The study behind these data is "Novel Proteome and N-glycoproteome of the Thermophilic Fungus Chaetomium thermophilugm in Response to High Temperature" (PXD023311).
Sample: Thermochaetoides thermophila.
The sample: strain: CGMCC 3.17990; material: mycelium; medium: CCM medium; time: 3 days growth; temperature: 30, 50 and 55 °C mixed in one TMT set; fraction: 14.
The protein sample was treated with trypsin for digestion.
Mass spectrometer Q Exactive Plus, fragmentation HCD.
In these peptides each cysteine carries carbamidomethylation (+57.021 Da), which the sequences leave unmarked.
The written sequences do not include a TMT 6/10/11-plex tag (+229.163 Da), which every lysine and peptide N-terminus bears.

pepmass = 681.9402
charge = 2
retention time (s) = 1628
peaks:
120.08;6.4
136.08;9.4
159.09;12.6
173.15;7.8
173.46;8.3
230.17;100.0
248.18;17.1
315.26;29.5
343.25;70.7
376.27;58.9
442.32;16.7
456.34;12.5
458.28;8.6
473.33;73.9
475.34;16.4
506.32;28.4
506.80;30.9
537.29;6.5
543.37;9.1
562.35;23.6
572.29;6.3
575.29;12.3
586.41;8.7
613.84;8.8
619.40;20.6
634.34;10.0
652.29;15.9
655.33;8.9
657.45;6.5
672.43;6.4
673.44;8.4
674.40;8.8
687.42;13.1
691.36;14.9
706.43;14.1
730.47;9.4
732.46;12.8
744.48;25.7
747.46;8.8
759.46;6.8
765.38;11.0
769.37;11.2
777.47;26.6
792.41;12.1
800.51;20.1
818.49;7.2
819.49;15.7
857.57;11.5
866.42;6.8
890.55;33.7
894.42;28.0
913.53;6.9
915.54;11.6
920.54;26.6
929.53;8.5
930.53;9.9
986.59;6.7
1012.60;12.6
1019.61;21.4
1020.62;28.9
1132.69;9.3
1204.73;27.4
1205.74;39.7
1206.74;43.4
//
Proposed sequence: LYISALPK
Probability: 0.99
Competing matches: nothing close
Modifications: only the fixed ones
Chemical formula: C60[13C]8H113N11[15N]2O15
Calculated monoisotopic mass: 1361.8688 Da
Protein: Peptidyl-prolyl cis-trans isomerase-like 1 (CTHT_0059490, G0SES0)
Precursor neutral mass: 1361.866 Da
Residues the ladder does not order: none
Fragment assignments:
y1 376.27
y2 473.33
y3 586.41
y4 657.45
y5 744.48
y6 857.57
y7 1020.62
b1 343.25
b2 506.32
b3 619.40
b4 706.43
b5 777.47
b6 890.55
b5-H2O 759.46
a1 315.26
immonium Y 136.08
whole tag 230.17
Further peaks fit a co-eluting peptide: LVTSGIWK/2 at m/z 681.43, with b2 442.32, b3 543.37, y2 562.35, b5 687.42, y4 732.46, b6 800.51, y5 819.49, y6 920.54, b7 986.59, y7 1019.61